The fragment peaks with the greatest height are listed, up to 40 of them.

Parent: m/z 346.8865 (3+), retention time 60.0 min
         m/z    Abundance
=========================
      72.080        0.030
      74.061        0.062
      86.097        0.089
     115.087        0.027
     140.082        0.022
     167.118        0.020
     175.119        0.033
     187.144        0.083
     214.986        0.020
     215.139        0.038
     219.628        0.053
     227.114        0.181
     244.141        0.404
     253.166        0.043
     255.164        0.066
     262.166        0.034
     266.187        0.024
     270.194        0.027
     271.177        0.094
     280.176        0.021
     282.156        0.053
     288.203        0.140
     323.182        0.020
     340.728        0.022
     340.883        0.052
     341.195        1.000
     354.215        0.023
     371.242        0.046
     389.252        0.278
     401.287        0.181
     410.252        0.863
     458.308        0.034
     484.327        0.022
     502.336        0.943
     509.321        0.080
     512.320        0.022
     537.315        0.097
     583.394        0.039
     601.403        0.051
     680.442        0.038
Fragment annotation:
288.203	y_2 +RL
401.287	y_3 +L
502.336	y_4 +T
601.403	y_5 +V
244.141	b_2 +SR
341.195	b_3 +P
219.628	b_4²⁺ +P
537.315	b_5 +V
270.194	y_2-H2O
271.177	y_2-NH3
484.327	y_4-H2O
583.394	y_5-H2O
680.442	y_6-H2O
340.728	y_6-H2O²⁺
389.252	y_7-H2O²⁺
227.114	b_2-NH3
323.182	b_3-H2O
509.321	a_5
340.883	prec-H2O³⁺
187.144	internal-TL-CO
215.139	internal-TL
371.242	internal-TLR
72.080	V immonium
74.061	T immonium
86.097	L/I immonium
Peptide call: SRPPVTLRL, probability 0.99
PTMs: none
Formula: C46H83N15O12
Share of listed intensity explained: 76%
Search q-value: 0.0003

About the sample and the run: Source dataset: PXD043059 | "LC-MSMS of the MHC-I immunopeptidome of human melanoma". Sample origin: Homo sapiens. Protease treatment was omitted before the peptides were measured. Data acquired on orbitrap.